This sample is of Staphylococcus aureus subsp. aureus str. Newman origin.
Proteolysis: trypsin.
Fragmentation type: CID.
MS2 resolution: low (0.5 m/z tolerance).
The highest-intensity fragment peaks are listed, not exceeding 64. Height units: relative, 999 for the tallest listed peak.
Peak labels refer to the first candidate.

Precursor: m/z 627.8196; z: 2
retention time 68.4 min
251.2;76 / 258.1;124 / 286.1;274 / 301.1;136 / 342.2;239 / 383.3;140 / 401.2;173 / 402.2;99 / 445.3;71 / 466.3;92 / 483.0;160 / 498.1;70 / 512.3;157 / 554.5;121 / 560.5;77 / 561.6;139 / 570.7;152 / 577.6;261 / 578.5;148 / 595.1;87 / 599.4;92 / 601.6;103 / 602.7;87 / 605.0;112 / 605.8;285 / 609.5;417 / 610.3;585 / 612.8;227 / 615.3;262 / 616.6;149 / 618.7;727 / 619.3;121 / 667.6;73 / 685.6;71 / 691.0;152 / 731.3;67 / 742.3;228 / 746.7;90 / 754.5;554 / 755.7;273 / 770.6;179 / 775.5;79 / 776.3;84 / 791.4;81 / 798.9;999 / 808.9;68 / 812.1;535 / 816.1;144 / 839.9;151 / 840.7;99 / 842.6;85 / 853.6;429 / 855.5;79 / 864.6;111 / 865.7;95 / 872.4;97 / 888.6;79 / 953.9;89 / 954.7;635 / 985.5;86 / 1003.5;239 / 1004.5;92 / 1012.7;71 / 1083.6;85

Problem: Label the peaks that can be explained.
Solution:
618.7 precursor-H2O²⁺
954.7 y(8)
754.5 y(6)
853.6 y(7)
512.3 y(4)
383.3 y(3)
301.1 b(3)
872.4 b(8)
985.5 b(9)
1083.6 y(9)
855.5 b(8)-NH3

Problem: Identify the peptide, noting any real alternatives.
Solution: NGETVEIEIDK(+8.01) (secure, 99%)

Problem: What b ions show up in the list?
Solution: b3, b8 and b9.

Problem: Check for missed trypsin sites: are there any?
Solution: There are none.